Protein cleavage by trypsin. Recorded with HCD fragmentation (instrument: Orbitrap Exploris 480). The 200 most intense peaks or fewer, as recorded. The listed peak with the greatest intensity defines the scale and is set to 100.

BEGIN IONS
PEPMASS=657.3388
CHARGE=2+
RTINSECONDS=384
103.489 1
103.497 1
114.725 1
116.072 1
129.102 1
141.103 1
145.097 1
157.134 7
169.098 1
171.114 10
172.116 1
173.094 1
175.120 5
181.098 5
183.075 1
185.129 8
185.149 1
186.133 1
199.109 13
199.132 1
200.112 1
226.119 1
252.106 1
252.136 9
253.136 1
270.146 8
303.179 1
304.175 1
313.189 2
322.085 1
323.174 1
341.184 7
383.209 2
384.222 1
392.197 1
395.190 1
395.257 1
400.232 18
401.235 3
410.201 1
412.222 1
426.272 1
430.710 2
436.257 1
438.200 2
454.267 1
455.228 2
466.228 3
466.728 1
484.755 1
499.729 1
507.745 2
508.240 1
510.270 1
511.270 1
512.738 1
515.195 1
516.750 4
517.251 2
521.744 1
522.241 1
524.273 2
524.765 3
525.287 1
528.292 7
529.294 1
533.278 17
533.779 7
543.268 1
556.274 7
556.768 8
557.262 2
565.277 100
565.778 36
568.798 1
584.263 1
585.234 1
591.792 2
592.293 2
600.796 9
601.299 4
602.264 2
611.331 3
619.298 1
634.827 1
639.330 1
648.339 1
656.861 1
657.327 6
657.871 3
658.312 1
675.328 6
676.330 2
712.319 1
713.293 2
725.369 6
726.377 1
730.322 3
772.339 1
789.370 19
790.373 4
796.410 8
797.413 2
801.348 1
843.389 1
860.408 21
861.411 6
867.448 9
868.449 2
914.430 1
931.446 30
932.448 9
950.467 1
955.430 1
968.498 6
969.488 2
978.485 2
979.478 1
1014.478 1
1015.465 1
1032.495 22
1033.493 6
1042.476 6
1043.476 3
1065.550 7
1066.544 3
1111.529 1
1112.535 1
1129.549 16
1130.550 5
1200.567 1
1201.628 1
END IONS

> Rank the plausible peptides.
IAPTAANM[Oxidation]QPQR
Chance of being right: 99%

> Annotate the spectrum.
141.103 internal-AP-CO; 145.097 internal-TA-CO; 157.134 a2; 169.098 internal-AP; 171.114 internal-PT-CO; 172.116 internal-PT-CO iso1; 173.094 internal-TA; 175.120 y1; 181.098 internal-PT-H2O; 185.129 b2; 186.133 b2 iso1; 199.109 internal-PT; 200.112 internal-PT iso1; 226.119 internal-QP; 252.136 internal-APT-H2O; 253.136 internal-APT-H2O iso1; 270.146 internal-APT; 303.179 y2; 341.184 internal-APTA; 383.209 y3-NH3; 395.190 y6^2; 400.232 y3; 401.235 y3 iso1; 426.272 a5; 430.710 y7^2; 436.257 b5-H2O; 454.267 b5; 455.228 internal-PTAAN; 466.228 y8^2; 466.728 y8^2 iso1; 484.755 y9-CH4SO^2; 507.745 y9-H2O^2; 508.240 y9-NH3^2; 511.270 y4-NH3; 516.750 y9^2; 517.251 y9^2 iso1; 528.292 y4; 529.294 y4 iso1; 533.278 y10-CH4SO^2; 533.779 y10-CH4SO^2 iso1; 556.274 y10-H2O^2; 556.768 y10-NH3^2; 565.277 y10^2; 565.778 y10^2 iso1; 568.798 y11-CH4SO^2; 591.792 y11-H2O^2; 592.293 y11-H2O^2 iso1; 600.796 y11^2; 601.299 y11^2 iso1; 602.264 internal-PTAANM[Oxidation]; 611.331 y5-CH4SO; 648.339 precursor-H2O^2; 675.328 y5; 676.330 y5 iso1; 725.369 y6-CH4SO; 726.377 y6-CH4SO iso1; 772.339 y6-NH3; 789.370 y6; 790.373 y6 iso1; 796.410 y7-CH4SO; 797.413 y7-CH4SO iso1; 843.389 y7-NH3; 860.408 y7; 861.411 y7 iso1; 867.448 y8-CH4SO; 868.449 y8-CH4SO iso1; 931.446 y8; 932.448 y8 iso1; 968.498 y9-CH4SO; 1014.478 y9-H2O; 1015.465 y9-NH3; 1032.495 y9; 1033.493 y9 iso1; 1065.550 y10-CH4SO; 1111.529 y10-H2O; 1112.535 y10-H2O iso1; 1129.549 y10; 1130.550 y10 iso1

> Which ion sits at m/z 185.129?
The peak at m/z 185.129 is assigned to b2, which represents the first 2 residues (IA), charge 1+.

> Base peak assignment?
Peak at m/z 565.277, assigned y10^2: the last 10 residues (PTAANMQPQR), charge 2+.

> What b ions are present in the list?
b2 and b5.